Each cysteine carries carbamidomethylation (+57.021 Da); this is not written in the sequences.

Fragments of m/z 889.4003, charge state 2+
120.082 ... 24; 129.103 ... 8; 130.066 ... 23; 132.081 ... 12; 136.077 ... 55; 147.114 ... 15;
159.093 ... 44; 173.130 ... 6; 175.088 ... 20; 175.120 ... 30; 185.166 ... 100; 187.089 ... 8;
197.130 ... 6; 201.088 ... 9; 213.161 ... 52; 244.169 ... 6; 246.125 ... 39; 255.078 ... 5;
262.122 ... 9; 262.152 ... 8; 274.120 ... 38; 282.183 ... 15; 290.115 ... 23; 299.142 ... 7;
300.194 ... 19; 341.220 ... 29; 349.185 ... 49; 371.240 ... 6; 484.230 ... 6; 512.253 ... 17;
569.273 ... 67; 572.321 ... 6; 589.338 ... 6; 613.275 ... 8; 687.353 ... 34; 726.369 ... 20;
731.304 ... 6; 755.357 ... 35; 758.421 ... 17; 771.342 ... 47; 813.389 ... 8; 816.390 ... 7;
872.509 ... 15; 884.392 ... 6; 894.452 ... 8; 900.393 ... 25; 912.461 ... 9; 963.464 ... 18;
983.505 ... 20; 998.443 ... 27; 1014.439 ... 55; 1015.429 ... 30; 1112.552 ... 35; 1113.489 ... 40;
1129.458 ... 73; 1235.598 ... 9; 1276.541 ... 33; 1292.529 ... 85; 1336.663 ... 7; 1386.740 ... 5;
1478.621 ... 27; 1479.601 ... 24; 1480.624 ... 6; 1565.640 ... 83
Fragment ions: 136.077 Imm-Y; 159.093 Imm-W; 175.120 y1+; 185.166 a2+; 213.161 b2+; 246.125 int(SW-CO); 262.152 y2+; 274.120 int(SW); 282.183 b3-H2O+; 300.194 b3+; 349.185 y3+; 512.253 y4+; 569.273 y5+; 731.304 y11-NH3++; 771.342 y6+; 900.393 y7+; 1014.439 y8+; 1129.458 y9+; 1292.529 y10+; 1478.621 y11+; 1565.640 y12+
Interpretation: LVSWYDNEW[+15.9949]GYSSR
ID confidence: medium, 75%
Measured neutral mass: 1776.786 Da

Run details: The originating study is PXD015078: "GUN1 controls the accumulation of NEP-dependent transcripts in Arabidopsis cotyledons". Species sampled: Arabidopsis thaliana. The enzyme used for digestion was trypsin. What were the spectra measured on? Q Exactive.